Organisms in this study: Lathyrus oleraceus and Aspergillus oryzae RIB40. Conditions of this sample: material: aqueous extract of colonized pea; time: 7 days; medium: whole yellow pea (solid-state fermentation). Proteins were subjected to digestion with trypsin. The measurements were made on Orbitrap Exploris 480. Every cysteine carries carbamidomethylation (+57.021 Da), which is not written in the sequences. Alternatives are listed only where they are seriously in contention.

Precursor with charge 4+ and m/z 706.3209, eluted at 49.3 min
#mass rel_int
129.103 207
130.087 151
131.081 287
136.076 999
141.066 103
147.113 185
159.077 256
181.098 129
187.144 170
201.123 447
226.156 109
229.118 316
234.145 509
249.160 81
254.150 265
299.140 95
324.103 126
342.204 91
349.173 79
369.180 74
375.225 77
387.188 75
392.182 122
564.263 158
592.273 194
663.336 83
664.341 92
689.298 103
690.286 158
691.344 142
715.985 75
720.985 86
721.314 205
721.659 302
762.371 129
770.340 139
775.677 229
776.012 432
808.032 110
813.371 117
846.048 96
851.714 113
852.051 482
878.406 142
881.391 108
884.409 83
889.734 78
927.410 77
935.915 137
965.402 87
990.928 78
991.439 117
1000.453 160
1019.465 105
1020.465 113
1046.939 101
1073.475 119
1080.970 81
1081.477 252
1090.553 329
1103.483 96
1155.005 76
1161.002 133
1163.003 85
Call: GTIDLYYQDHQENINHW(+31.99)VSQDSK 35%
Ions assigned: 136.076 is imm Y | 234.145 is y2 | 131.081 is a2 | 254.150 is b3-H2O | 159.077 is b2 | 129.103 is y1-H2O | 147.113 is y1 | 1000.453 is y8-H2O | 564.263 is y5 | 130.087 is y1-NH3 | 392.182 is int(DLY) | 141.066 is b2-H2O | 342.204 is int(IDL) | 663.336 is b6 | 349.173 is y3 | 387.188 is b4 | 369.180 is b4-H2O